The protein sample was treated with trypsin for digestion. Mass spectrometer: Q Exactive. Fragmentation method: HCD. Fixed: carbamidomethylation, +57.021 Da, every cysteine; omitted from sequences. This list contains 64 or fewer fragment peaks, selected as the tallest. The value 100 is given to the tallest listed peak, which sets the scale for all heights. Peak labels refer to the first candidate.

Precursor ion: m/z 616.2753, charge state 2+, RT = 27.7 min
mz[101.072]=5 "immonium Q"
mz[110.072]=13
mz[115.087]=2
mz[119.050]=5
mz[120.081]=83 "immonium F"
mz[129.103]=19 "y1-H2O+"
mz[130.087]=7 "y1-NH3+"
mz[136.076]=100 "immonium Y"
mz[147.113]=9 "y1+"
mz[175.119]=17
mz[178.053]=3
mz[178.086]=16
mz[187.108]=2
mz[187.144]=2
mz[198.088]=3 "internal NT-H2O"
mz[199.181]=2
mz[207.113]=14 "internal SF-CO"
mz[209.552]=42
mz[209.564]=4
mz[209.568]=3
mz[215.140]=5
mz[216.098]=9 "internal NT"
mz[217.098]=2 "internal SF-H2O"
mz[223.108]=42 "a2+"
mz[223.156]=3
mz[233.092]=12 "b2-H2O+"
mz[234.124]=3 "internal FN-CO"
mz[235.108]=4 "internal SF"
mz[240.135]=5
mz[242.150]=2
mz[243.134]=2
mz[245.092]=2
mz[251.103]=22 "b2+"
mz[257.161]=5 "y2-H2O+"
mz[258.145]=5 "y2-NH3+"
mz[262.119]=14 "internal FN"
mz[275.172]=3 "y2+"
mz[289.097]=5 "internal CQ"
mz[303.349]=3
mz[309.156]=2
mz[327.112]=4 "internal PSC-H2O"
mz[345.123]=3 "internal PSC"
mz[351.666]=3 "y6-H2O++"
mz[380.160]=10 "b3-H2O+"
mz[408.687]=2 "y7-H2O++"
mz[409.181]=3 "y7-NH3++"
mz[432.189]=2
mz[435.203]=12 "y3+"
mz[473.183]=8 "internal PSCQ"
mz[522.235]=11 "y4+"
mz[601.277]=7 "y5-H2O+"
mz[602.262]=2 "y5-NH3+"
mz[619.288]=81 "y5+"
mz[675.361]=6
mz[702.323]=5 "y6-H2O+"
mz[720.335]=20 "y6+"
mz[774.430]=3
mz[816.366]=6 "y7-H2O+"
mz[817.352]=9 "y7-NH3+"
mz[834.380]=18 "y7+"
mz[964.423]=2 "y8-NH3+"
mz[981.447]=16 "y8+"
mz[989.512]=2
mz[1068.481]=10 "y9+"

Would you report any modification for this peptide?
No, nothing to report.

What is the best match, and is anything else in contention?
YSFNTPSCQK (very high)

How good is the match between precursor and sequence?
m/z (calc) = 616.2742; error = +1.7 ppm.

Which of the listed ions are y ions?
y1, y2, y3, y4, y5, y6, y7, y8 and y9.